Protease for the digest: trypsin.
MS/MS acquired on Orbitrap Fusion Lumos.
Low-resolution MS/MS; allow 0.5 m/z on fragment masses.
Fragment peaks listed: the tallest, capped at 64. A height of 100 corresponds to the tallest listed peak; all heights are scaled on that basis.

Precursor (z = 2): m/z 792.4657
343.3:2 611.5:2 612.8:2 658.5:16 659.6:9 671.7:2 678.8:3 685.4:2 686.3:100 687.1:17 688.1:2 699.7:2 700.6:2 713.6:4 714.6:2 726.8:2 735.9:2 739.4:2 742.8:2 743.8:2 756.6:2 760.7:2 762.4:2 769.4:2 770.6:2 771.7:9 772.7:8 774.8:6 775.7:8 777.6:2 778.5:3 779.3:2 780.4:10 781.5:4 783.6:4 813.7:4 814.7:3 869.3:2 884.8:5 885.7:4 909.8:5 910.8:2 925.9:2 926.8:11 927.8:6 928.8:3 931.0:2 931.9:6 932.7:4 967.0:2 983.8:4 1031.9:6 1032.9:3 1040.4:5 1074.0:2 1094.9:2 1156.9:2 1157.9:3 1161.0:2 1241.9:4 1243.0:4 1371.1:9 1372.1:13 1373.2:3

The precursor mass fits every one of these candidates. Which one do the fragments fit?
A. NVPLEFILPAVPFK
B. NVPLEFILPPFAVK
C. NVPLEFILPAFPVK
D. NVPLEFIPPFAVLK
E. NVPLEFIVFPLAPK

C, i.e. NVPLEFILPAFPVK.

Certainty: 99%
Labelled peaks: 343.3 = y3 | 658.5 = y6 | 771.7 = y7 | 884.8 = y8 | 1031.9 = y9 | 1161.0 = y10 | 1371.1 = y12 | 686.3 = y12^2 | 700.6 = b6 | 813.7 = b7 | 926.8 = b8 | 1094.9 = b10 | 1241.9 = b11 | 909.8 = b8-NH3 | 783.6 = precursor-H2O^2 | 659.6 = y6 isotope | 814.7 = b7 isotope | 910.8 = b8-NH3 isotope | 927.8 = b8 isotope | 1032.9 = y9 isotope | 1243.0 = b11 isotope